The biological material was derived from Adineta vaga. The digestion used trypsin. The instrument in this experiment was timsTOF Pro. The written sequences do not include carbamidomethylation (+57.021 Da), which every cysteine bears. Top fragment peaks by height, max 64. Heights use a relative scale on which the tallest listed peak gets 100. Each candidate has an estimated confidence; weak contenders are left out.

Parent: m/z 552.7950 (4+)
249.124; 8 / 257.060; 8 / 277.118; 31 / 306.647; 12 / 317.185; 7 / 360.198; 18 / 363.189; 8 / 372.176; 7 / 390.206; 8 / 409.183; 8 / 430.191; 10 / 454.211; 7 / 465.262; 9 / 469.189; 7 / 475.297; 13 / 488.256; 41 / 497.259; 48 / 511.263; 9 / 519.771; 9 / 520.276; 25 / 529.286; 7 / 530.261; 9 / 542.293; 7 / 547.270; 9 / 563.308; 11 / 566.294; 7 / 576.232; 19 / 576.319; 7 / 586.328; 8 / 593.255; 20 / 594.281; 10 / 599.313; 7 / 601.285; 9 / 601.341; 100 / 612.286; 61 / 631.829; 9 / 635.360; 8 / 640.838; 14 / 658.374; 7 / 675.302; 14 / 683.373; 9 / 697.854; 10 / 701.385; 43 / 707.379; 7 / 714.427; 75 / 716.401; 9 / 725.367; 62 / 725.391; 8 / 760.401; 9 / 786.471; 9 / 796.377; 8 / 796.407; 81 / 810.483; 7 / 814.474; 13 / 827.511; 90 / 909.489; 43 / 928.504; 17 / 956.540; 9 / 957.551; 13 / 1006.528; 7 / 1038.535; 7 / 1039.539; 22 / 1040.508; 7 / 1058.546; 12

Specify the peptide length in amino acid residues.
It has 19 residues.

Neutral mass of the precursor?
Taking the proton mass 1.00728 off the m/z and then multiplying by 4 gives 2207.151 Da.

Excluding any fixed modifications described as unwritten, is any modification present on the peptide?
Modifications to report: none.

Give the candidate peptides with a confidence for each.
KKLESDINELEIALDHANR 0.99

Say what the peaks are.
360.198 -> y3, 497.259 -> y4, 612.286 -> y5, 306.647 -> y5++, 725.367 -> y6, 363.189 -> y6++, 796.407 -> y7, 909.489 -> y8, 1038.535 -> y9, 519.771 -> y9++, 576.319 -> y10++, 640.838 -> y11++, 697.854 -> y12++, 701.385 -> b6, 814.474 -> b7, 928.504 -> b8, 529.286 -> b9++, 594.281 -> y5-H2O, 511.263 -> y9-NH3++, 631.829 -> y11-H2O++, 683.373 -> b6-H2O, 1039.539 -> b9-H2O, 520.276 -> b9-H2O++, 786.471 -> a7, 372.176 -> internal ELE, 430.191 -> internal SDIN

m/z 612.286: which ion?
For m/z 612.286, the assignment is y5: the last 5 residues (DHANR), charge 1+.